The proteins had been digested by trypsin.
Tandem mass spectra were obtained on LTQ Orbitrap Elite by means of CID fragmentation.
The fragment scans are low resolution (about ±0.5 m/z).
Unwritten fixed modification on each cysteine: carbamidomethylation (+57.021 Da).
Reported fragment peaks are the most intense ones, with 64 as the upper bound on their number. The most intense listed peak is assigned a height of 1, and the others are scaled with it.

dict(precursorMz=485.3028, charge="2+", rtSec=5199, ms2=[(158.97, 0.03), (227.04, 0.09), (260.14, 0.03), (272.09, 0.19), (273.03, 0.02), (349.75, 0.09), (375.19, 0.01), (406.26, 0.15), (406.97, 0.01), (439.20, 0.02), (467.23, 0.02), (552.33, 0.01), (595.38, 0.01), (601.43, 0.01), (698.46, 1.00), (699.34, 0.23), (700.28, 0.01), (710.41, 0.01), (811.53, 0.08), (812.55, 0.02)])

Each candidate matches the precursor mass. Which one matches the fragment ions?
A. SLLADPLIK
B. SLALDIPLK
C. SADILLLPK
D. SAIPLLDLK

Answer: D
Matching the b and y ions to the spectrum gives 2 for A, 5 for B, 3 for C and 11 for D.

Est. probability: 0.99
Matched peaks: 260.14 is y2, 375.19 is y3, 698.46 is y6, 349.75 is y6^2, 811.53 is y7, 406.26 is y7^2, 158.97 is b2, 272.09 is b3, 595.38 is b6, 710.41 is b7, 699.34 is y6 isotope, 812.55 is y7 isotope